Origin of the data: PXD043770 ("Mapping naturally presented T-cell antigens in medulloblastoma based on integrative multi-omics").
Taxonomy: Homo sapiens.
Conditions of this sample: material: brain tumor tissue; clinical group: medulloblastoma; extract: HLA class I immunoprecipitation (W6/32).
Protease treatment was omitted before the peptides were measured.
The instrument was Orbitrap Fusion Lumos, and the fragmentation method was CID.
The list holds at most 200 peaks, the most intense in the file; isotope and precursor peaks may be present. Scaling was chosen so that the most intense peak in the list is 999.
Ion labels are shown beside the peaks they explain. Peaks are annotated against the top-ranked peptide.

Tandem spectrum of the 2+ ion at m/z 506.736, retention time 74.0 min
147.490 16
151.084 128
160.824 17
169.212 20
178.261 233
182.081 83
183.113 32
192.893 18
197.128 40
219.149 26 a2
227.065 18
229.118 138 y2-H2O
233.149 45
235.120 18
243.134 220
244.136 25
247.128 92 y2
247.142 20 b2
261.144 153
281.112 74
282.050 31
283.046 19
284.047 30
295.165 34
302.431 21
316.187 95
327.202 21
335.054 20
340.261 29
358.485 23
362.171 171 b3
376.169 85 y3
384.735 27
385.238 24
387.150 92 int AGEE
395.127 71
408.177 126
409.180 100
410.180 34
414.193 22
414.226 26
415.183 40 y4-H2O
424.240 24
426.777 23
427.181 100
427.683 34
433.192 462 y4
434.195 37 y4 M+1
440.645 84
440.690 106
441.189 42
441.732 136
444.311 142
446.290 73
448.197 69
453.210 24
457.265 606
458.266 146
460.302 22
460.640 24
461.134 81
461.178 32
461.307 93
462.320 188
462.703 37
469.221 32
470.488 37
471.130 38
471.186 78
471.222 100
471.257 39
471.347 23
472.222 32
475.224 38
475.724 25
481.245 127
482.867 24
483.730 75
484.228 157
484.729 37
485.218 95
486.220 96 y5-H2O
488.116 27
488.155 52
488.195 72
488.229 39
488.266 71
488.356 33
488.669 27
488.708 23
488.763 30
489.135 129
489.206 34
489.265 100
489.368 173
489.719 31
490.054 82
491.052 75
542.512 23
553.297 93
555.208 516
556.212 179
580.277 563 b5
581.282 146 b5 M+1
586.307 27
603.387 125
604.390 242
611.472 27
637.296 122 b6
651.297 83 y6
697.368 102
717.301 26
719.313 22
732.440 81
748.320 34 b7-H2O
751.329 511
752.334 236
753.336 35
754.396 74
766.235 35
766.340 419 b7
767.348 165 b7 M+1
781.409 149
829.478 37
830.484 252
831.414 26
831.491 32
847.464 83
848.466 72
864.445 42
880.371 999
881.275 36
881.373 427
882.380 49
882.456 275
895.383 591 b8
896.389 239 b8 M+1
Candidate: VFDFAGEEV
Match probability: 0.99
Modifications: none
Molecular formula: C47H65N9O16
Explained intensity: 25%
From protein: Craniofacial development protein 1 (CFDP1, Q9UEE9)
Position in protein: 168-176
Organism: Homo sapiens
Measured neutral mass: 1011.457 Da
Residues the ladder does not order: V1-F2, F4-A5
Probably mixed in: YFDEPVEL [z=2] - 261.144 [y2], 457.265 [y4], 555.208 [b4], 586.307 [y5], 751.329 [b6], 880.371 [b7]